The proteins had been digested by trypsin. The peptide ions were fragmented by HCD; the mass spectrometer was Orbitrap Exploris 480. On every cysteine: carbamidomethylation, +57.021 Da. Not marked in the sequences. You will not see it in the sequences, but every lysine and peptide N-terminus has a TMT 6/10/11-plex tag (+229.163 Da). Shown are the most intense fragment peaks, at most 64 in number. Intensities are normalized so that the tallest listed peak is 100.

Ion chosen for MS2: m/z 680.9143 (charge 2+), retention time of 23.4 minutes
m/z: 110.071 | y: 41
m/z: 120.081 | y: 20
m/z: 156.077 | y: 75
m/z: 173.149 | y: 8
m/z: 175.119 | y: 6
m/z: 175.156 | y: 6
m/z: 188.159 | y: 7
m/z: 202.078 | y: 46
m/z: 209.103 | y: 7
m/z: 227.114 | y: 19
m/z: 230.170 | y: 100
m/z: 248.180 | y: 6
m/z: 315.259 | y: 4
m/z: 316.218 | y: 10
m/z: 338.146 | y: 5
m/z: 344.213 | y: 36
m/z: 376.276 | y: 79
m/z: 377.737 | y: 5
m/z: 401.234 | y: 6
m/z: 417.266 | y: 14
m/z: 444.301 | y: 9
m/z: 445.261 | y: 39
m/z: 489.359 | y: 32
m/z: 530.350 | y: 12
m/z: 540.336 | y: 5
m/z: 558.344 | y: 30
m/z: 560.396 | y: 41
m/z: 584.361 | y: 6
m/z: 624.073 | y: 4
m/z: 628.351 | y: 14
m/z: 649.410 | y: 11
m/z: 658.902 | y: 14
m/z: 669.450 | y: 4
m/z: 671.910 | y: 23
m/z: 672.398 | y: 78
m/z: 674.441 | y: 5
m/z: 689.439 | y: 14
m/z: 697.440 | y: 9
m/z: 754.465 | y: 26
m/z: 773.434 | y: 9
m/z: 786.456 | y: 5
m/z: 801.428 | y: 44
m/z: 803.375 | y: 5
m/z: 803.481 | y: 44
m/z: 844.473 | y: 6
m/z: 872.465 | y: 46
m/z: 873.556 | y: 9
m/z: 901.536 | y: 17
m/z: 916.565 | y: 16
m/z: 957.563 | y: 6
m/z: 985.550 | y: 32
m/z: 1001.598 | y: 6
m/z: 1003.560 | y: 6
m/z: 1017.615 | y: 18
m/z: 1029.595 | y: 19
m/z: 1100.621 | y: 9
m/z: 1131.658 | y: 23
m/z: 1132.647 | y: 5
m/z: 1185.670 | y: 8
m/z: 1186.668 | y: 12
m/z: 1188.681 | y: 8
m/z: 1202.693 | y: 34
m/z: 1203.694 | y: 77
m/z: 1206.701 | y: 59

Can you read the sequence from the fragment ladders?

The precursor appears at m/z 680.9143 with charge 2+; its neutral mass is 1359.814 Da.

y ions in order from the C-terminus, measured from water plus a proton (19.018):
y1 376.276: +357.258 = K(+229.16)
y2 489.359: +113.083 = L/I
y3 560.396: +71.037 = A
y4 689.439: +129.043 = E
y5 803.481: +114.042 = N
y6 916.565: +113.084 = L/I
y7 1017.615: +101.050 = T
Whole peptide (MH+) minus the last y ion: 343.21 = N with the terminal +229.16

b ions: N-terminus first, starting mass one proton (1.007):
b1 344.213: +343.206 = N with the terminal +229.16
b2 445.261: +101.048 = T
b3 558.344: +113.083 = L/I
b5 801.428: +243.084 = a gap (could be D + Q, or E + N, or G + W, in either order)
b6 872.465: +71.037 = A
b7 985.550: +113.085 = L/I
Difference between MH+ less water and the last b ion: 357.26 = K(+229.16)

The peptide in the match is NTINEAIK, at 1359.813 Da by calculation. The steps do not tell L from I, so the letters chosen there are not shown by the ladders.

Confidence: 99%
Identified fragments:
* 230.17 = cleaved tag
* 316.22 = a1
* 344.21 = b1
* 376.28 = y1
* 417.27 = a2
* 445.26 = b2
* 489.36 = y2
* 530.35 = a3
* 540.34 = b3-H2O
* 558.34 = b3
* 560.40 = y3
* 671.91 = parent-H2O²⁺
* 689.44 = y4
* 773.43 = a5
* 786.46 = y5-NH3
* 801.43 = b5
* 803.48 = y5
* 844.47 = a6
* 872.47 = b6
* 916.57 = y6
* 985.55 = b7
* 1017.62 = y7